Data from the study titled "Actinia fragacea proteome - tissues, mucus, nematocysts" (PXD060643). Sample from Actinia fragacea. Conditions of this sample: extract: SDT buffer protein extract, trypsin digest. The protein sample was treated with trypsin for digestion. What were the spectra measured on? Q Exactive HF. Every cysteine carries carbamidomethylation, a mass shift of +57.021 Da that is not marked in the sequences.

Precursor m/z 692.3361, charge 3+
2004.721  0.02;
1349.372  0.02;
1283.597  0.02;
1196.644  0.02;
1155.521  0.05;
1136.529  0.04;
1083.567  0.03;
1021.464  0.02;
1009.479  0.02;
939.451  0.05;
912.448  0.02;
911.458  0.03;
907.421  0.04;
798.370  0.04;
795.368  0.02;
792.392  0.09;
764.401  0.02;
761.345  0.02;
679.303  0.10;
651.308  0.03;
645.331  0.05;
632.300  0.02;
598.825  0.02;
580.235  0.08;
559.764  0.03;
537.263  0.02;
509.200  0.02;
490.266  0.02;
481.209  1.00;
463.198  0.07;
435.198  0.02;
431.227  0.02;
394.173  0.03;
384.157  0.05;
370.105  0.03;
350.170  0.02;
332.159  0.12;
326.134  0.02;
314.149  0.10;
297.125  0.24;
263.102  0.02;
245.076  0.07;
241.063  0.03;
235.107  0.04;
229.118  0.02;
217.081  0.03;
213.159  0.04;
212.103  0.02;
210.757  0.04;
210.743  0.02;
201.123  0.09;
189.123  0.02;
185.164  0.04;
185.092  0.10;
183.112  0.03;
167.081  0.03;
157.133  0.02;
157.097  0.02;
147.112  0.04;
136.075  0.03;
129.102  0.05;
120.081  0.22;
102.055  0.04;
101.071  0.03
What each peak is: y1 = 147.112, y3 = 394.173, y4 = 509.200, y5 = 580.235, y6 = 679.303, y8 = 939.451, b3 = 435.198, b5 = 645.331, b6 = 792.392, b7 = 907.421, b9 = 1136.529, b10 = 1283.597, y1-18 = 129.102, b9-18^2+ = 559.764, a6 = 764.401, internal-TQFI = 490.266, imm. Q = 101.071, imm. F = 120.081, imm. Y = 136.075
Best match: YRDPLFDTQFIVADCSK
Est. probability: 99%
Intensity explained: 27%
Backbone bonds with an ion: 11 of 16
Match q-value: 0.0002